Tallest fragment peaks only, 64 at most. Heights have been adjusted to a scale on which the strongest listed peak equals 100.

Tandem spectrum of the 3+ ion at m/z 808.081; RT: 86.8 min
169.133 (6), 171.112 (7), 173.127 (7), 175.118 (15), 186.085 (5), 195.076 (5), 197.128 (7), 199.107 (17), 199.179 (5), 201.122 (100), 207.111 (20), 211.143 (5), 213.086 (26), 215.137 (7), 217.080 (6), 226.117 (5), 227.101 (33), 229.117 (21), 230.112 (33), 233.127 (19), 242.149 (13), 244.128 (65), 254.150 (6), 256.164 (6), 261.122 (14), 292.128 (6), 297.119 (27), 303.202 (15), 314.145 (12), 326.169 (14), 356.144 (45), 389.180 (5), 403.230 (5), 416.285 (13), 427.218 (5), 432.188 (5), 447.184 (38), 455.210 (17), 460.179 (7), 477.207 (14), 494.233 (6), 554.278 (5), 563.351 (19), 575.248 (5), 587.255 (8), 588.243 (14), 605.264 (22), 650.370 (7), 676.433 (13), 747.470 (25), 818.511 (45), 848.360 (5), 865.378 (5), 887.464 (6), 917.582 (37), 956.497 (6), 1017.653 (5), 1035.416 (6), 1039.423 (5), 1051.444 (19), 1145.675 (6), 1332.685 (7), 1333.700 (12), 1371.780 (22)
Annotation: nothing assigned
Suggested sequence: no peptide assigned
Precursor neutral mass: 2421.221 Da

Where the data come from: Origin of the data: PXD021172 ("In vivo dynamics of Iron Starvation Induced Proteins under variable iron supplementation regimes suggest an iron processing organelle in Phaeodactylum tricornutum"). The specimen is from Phaeodactylum tricornutum. Conditions of this sample: material: cells. The protease used was trypsin. These spectra were measured on Q Exactive Plus.